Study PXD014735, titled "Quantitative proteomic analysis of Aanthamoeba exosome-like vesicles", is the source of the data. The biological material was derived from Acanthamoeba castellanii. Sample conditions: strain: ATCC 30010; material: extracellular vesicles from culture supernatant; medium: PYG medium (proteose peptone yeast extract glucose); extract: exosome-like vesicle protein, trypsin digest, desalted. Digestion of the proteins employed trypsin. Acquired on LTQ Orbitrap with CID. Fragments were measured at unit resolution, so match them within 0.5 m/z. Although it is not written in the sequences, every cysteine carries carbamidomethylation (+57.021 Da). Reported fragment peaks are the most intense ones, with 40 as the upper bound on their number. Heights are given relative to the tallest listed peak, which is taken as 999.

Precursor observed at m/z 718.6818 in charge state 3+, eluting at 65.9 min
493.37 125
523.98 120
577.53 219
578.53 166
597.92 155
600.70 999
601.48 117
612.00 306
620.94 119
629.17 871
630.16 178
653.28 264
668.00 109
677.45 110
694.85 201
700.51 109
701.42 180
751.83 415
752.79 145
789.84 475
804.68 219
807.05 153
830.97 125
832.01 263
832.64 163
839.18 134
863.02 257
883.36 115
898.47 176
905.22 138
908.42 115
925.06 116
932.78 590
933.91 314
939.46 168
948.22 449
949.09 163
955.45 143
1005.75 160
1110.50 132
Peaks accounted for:
y5	577.53
y7	804.68
y8	932.78
y11^2	600.70
y12^2	629.17
y13^2	694.85
y14^2	751.83
y16^2	905.22
b5	493.37
b6	653.28
b8	898.47
b9	955.45
b12^2	612.00
b16^2	863.02
b18^2	948.22
Candidates, best first:
1) GCAGFCNMGPGIQNLFGLLK - confident
Molecular formula: C94H148N26O26S3 | Explained intensity: 57% | From protein: Inosineuridine preferring nucleoside hydrolase family protein (ACA1_101060, L8GG65) | Protein positions: 69-88 | Taxon: Acanthamoeba castellanii | Order not fixed by the main ion series: G1-G4, P10-I12, N14-L15, G17-L18, L19-K20